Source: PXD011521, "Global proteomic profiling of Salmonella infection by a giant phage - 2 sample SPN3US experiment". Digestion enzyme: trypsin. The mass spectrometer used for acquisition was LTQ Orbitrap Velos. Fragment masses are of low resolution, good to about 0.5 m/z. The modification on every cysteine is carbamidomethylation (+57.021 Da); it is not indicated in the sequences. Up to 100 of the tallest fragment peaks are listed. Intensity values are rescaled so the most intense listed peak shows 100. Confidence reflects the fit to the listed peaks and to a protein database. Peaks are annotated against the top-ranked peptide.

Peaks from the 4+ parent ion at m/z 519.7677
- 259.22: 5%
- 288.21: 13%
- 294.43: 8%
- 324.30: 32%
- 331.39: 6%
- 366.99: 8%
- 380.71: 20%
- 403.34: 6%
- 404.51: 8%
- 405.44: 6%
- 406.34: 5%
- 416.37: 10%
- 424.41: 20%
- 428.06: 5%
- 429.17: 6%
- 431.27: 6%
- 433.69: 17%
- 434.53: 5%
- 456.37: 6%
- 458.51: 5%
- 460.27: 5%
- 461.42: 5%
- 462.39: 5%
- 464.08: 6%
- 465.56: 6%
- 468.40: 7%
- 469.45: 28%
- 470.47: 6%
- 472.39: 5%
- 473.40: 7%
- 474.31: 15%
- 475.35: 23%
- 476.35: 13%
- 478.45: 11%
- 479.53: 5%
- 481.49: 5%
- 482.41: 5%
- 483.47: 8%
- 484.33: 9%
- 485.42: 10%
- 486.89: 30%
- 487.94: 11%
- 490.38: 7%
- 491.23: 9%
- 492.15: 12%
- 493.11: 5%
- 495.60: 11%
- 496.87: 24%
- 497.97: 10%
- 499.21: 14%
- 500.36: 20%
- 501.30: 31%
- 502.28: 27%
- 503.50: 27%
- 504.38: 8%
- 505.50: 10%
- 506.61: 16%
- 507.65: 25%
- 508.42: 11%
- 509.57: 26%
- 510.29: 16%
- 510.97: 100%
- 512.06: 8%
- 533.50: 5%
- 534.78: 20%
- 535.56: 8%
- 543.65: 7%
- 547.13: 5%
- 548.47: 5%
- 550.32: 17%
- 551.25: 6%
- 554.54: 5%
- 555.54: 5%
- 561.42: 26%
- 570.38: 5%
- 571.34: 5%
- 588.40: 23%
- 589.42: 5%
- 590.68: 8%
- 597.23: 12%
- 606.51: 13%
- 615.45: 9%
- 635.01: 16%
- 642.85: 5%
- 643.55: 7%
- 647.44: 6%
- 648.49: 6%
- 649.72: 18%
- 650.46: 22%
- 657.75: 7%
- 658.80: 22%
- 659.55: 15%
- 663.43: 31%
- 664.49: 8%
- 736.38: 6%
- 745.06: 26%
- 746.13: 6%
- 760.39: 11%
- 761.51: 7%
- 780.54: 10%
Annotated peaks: 288.21 = y2 +LR, 416.37 = y3 +Q, 588.40 = y5 +AT, 615.45 = y10 2+, 658.80 = y11 2+ +S, 550.32 = b5, 647.44 = b6 +P, 324.30 = b6 2+, 760.39 = b7 +L, 424.41 = b8 2+ +S, 561.42 = b10 2+ +E(+14.02)M, 635.01 = b11 2+ +F, 663.43 = b12 2+ +G, 745.06 = b13 2+ +Y, 780.54 = b14 2+ +A, 486.89 = b9-H2O 2+, 551.25 = b5 isotope, 589.42 = y5 isotope, 761.51 = b7 isotope
Leading candidate: IHAEVPLSE(+14.02)MFGYATQLR - highly likely, 85% or something unlisted - less likely, 15%
Chemical formula: C94H146N24O27S | Precursor mass error: -4.5 ppm | Explained intensity: 25% | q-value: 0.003 | Measured neutral mass: 2075.042 Da